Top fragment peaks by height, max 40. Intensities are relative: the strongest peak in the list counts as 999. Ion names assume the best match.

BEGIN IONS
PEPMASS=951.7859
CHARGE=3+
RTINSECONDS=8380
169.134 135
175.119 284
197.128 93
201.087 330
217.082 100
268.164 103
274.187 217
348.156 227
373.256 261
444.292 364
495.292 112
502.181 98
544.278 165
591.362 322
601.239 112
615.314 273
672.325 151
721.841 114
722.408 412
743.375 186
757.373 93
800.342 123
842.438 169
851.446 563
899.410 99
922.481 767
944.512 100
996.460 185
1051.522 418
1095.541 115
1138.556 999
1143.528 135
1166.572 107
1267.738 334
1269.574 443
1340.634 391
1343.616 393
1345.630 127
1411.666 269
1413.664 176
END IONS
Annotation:
m/z 175.119: y1
m/z 274.187: y2
m/z 373.256: y3
m/z 444.292: y4
m/z 591.362: y5
m/z 722.408: y6
m/z 851.446: y7
m/z 922.481: y8
m/z 1051.522: y9
m/z 1138.556: y10
m/z 1340.634: y12
m/z 1411.666: y13
m/z 201.087: b2
m/z 348.156: b3
m/z 544.278: b5
m/z 615.314: b6
m/z 743.375: b8
m/z 842.438: b9
m/z 1343.616: b13
m/z 169.134: internal-PV-CO
m/z 197.128: internal-PV
m/z 217.082: internal-SE
m/z 268.164: internal-PVA
m/z 495.292: internal-PVAGAV
m/z 502.181: internal-NEEE
Peptide matches:
- AEFPVAGAVNEEEVAAMSEAEMFAVVR - high, 99%
Chemical formula: C124H193N31O42S2 | Monoisotopic mass: 2852.3361 Da | Precursor mass error: -0.1 ppm | Share of listed intensity explained: 76% | Bonds covered: 19 of 26 | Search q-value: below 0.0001 | Protein: Pyruvate dehydrogenase E1 component (B9G79_16325, A0A1Z3NC53) | Location: 704-730 | Neutral mass: 2852.336 Da | Stretches of unproven order: A1-E2, P4-V5, G7-A8, N10-E13, A16-M17

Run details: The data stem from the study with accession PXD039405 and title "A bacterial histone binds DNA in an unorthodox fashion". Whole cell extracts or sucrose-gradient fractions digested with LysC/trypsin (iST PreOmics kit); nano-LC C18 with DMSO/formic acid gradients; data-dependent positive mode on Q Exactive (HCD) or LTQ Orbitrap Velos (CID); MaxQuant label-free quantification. Conditions of this sample: organism: Bdellovibrio bacteriovorus; material: cells; extract: whole cell extract; method: Q Exactive, HCD, 120 min gradient. The protease here was trypsin. Note that fragmentation was by HCD.